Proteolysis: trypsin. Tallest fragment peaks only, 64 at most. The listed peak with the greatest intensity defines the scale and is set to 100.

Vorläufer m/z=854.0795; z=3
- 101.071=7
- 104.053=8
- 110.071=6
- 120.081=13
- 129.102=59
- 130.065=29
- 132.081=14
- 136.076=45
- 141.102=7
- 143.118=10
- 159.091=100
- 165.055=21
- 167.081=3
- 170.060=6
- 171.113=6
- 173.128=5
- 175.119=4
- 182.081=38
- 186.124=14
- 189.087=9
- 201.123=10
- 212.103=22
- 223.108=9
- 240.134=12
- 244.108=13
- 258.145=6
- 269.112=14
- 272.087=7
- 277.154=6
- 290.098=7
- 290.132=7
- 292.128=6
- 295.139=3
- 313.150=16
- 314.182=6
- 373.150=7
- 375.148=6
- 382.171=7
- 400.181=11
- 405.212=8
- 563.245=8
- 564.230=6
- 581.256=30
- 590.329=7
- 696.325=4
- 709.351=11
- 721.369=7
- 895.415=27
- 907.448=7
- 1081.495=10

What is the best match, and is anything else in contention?
GKQYLMWGLSSDLWGEKPNTSY, probability 99%

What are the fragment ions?
101.07 → imm. Q
104.05 → imm. M
136.08 → imm. Y
143.12 → int. GL-28
159.09 → imm. W
171.11 → int. GL
173.13 → int. LS-28
182.08 → y1
186.12 → b2
189.09 → int. TS
201.12 → int. LS
212.10 → int. PN
240.13 → int. EK-18
244.11 → int. WG
258.15 → int. EK
269.11 → y2
272.09 → int. SSD-18
277.15 → int. YL
290.10 → int. SSD
292.13 → int. QY
295.14 → int. PNT-18
313.15 → int. PNT
314.18 → b3
373.15 → int. WGE
375.15 → int. MWG
400.18 → int. PNTS
405.21 → int. QYL
563.25 → y5-18
564.23 → y5-17
581.26 → y5
590.33 → b5
709.35 → y6
721.37 → b6
895.42 → y8
907.45 → b7
1081.50 → y9

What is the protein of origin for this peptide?
Complement C3 (C3, P01026), residues 1599 to 1620.